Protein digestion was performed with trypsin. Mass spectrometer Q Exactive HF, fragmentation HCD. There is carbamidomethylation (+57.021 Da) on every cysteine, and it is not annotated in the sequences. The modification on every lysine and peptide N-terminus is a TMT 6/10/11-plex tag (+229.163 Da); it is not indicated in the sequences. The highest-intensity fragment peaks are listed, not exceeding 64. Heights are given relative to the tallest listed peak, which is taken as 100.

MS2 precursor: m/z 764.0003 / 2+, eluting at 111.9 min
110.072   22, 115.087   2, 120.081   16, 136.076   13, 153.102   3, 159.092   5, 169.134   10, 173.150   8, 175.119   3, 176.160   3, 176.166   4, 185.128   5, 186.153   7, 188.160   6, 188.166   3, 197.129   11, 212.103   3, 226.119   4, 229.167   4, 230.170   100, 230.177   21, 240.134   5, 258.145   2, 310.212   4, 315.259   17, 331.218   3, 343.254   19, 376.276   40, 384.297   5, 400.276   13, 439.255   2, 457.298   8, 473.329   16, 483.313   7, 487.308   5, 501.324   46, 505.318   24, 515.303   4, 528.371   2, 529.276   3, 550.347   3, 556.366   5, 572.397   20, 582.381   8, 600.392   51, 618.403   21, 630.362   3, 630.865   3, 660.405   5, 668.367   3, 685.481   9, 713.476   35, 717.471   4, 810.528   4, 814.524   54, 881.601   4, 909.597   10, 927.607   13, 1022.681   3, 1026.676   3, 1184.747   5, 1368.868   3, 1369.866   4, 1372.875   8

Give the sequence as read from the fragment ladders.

Precursor (2+) at m/z 764.0003: neutral mass 1525.986 Da.

y series | from C-terminus | start H2O + H+ (19.018):
y1 376.276: +357.258 = K(+229.16)
y2 505.318: +129.042 = E
y3 618.403: +113.085 = L/I
y4 717.471: +99.068 = V
y5 814.524: +97.053 = P
y6 927.607: +113.083 = L/I
y7 1026.676: +99.069 = V
y9 1184.747: +158.071 = a gap, perhaps A + S, or G + T
Last y ion to whole peptide (MH+): 342.25 = L/I with the terminal +229.16

The b ions, taken from the N-terminus, build up from a proton (1.007):
b1 343.254: +342.247 = L/I with the terminal +229.16
b2 400.276: +57.022 = G
b3 501.324: +101.048 = T
b4 600.392: +99.068 = V
b5 713.476: +113.084 = L/I
b6 810.528: +97.052 = P
b7 909.597: +99.069 = V
b8 1022.681: +113.084 = L/I
From the last b ion up to MH+ less water: 486.30 = a gap, perhaps E + K(+229.16)

With a calculated mass of 1525.985 Da, LGTVLPVIEK is the matched peptide. Caveat: nothing in these steps tells L from I.

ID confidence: almost certain
Fragment ions: internal-PV-CO 169.13, internal-PV 197.13, intact tag 230.17, internal-GTV-H2O 240.13, internal-GTV 258.15, internal-VLP 310.21, a1 315.26, b1 343.25, y1 376.28, b2 400.28, internal-PVIE 439.26, a3 473.33, b3-H2O 483.31, y2-H2O 487.31, b3 501.32, y2 505.32, a4 572.40, b4-H2O 582.38, b4 600.39, y3 618.40, a5 685.48, b5 713.48, y4 717.47, b6 810.53, y5 814.52, a7 881.60, b7 909.60, y6 927.61, b8 1022.68, y7 1026.68, y9 1184.75